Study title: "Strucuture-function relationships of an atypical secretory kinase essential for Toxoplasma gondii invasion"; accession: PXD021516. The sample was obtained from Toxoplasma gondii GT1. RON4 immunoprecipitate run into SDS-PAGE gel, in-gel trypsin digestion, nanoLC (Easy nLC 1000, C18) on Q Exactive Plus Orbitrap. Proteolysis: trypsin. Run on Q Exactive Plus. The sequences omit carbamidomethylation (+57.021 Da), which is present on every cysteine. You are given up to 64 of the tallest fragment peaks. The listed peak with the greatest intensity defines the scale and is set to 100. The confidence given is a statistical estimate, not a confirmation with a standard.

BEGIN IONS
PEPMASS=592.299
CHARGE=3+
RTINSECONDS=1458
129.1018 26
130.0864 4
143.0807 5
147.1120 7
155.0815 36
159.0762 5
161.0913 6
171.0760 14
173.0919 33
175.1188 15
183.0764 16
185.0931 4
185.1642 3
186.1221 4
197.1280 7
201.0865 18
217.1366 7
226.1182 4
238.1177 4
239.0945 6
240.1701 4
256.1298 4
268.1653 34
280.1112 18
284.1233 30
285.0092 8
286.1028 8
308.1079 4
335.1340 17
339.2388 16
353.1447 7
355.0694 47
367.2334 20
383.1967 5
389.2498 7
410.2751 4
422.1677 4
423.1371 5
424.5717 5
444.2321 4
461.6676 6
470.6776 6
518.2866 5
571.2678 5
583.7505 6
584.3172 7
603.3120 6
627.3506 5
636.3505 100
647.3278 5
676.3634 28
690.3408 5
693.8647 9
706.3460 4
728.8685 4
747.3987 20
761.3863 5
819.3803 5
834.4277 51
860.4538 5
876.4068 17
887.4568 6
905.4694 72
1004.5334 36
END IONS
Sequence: EATSDPGLVASAGTEGGKK (99%)
Molecular formula: C73H123N21O30 | Theoretical neutral mass: 1773.8745 Da | Cleavages seen: 11 of 18 | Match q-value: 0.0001 | Protein match: rRNA pseudouridine synthase (TGGT1_214210, A0A125YRK0) | Residues: 3-21 | Protein's organism: Toxoplasma gondii | Order not shown by the fragments: E1-A2, T3-S4, P6-L8, G13-T14, G16-K18
Marked peaks: y1-18 (129.1018) | y1-17 (130.0864) | y1 (147.1120) | internal PG (155.0815) | internal AS (159.0762) | a2 (173.0919) | b2-18 (183.0764) | internal GK (186.1221) | b2 (201.0865) | internal PGL (268.1653) | b3-18 (284.1233) | internal PGLV (367.2334) | y4 (389.2498) | y10-18^2+ (444.2321) | y5 (518.2866) | y14-18^2+ (627.3506) | y14^2+ (636.3505) | y7 (676.3634) | y15^2+ (693.8647) | y16-17^2+ (728.8685) | y8 (747.3987) | y9 (834.4277) | y10-18 (887.4568) | y10 (905.4694) | y11 (1004.5334)